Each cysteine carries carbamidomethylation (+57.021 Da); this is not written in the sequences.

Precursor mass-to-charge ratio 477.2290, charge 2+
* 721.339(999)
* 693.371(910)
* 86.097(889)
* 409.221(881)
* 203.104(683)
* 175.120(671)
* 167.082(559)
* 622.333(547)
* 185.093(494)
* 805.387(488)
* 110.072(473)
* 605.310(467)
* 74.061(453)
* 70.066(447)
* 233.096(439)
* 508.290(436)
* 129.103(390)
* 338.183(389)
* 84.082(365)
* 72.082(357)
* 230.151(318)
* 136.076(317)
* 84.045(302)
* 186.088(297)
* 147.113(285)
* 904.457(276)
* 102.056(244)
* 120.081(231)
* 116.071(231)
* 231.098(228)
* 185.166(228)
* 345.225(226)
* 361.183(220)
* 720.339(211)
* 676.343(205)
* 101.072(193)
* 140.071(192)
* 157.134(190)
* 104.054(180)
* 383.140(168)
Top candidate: EMANVAYR
Confidence: 99%
Other possibilities: n/a
PTMs: none | Calculated mass: 952.4437 Da | Matched intensity: 39% | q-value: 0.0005
Matched peaks: 72.08 imm(V), 84.05 imm(E-H2O), 102.06 a(1), 104.05 imm(M), 136.08 imm(Y), 175.12 y(1), 233.10 a(2), 338.18 y(2), 409.22 y(3), 508.29 y(4), 605.31 y(5)-NH3, 622.33 y(5), 676.34 y(6)-NH3, 693.37 y(6)

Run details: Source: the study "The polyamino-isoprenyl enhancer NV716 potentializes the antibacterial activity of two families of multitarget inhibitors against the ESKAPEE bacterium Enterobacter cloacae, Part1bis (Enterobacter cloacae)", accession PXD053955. The biological source of the sample is Enterobacter cloacae. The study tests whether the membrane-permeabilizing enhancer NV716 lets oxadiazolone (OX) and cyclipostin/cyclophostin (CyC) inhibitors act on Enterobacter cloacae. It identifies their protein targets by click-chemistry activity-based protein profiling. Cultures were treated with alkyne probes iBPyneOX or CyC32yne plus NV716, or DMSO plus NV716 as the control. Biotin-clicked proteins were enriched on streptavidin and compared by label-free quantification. The sample: strain: ATCC 23355; material: cell lysate; extract: streptavidin enrichment of click-labelled proteins. Digestion protease: trypsin. The experiment used Q Exactive Plus as its mass spectrometer. Fragment m/z values are singly charged equivalents where a charge could be assigned, and as recorded otherwise.